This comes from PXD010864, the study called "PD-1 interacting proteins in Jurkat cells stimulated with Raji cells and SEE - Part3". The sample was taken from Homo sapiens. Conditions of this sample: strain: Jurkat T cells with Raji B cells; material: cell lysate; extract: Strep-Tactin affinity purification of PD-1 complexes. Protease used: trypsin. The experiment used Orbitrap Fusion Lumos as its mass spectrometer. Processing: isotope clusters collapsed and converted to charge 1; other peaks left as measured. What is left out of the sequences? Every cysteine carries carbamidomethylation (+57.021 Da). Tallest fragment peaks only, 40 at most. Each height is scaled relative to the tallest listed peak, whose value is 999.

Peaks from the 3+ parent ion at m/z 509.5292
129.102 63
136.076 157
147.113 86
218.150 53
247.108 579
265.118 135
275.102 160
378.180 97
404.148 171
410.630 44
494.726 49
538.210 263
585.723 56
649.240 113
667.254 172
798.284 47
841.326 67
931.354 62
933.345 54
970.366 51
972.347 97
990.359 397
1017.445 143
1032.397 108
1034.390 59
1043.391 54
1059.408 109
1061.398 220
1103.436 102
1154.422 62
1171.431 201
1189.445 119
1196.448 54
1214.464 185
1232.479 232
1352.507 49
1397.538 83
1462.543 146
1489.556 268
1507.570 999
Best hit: EYEATLEECCAK, carrying an aluminium ion in place of three protons (+23.958 Da) at an undetermined site (90%)
Source protein: Albumin (ALB, P02769)
Protein positions: 375-386
Species: Bos taurus
Peak labels: 129.102 -> y1-H2O | 136.076 -> Y immonium | 147.113 -> y1 | 218.150 -> y2 | 265.118 -> a2 | 275.102 -> b2-H2O | 378.180 -> y3 | 404.148 -> b3-H2O | 410.630 -> y6(2+) | 538.210 -> y4 | 649.240 -> y5-H2O | 667.254 -> y5 | 933.345 -> y7 | 1034.390 -> y8 | 1397.538 -> y11